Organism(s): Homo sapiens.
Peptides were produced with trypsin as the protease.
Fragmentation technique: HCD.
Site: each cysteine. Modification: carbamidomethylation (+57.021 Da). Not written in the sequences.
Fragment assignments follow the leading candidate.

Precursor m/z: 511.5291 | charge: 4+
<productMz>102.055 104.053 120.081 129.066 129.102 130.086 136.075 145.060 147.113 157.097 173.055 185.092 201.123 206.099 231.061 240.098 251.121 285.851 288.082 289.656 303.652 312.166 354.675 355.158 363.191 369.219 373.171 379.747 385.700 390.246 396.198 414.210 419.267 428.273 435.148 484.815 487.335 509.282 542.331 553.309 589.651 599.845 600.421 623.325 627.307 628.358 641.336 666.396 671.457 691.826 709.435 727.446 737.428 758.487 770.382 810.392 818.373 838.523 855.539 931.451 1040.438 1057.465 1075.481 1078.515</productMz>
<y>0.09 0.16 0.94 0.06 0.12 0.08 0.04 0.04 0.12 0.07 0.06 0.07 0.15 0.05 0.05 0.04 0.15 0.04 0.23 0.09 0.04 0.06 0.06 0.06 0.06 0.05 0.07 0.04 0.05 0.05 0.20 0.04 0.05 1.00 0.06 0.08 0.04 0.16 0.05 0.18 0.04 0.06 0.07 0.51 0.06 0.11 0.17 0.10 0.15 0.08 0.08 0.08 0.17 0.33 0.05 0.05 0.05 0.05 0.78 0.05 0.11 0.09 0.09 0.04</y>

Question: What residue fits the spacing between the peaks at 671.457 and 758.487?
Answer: The two peaks differ by 87.030; this matches serine (S), residue mass 87.032.

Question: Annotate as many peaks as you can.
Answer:
y1: 147.113
y4: 487.335
y5: 600.421
y6: 671.457
y7: 758.487
y7^2+: 379.747
y8: 855.539
y8^2+: 428.273
y8^3+: 285.851
y9^2+: 484.815
y10^2+: 542.331
y11^2+: 599.845
y12^2+: 628.358
b3: 414.210
b5: 641.336
b9: 1075.481
y1-H2O: 129.102
y1-NH3: 130.086
y2-NH3: 201.123
y8-NH3: 838.523
y8-H2O^2+: 419.267
b2-H2O: 240.098
b3-H2O: 396.198
b4-H2O: 509.282
b5-H2O: 623.325
b5-H2O^2+: 312.166
b6-H2O^2+: 385.700
b9-H2O: 1057.465
a1: 102.055
internal GD-CO: 145.060
internal PS-CO: 157.097
internal GD: 173.055
internal PS: 185.092
internal DD: 231.061
internal GDD: 288.082
internal FGDD: 435.148
immonium F: 120.081

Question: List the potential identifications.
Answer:
#1 EQRLNFGDDIPSALRIAK (prob. 99%)

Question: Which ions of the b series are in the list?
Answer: b3, b5 and b9.

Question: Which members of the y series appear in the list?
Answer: y1, y4, y5, y6, y7, y8, y9, y10, y11 and y12.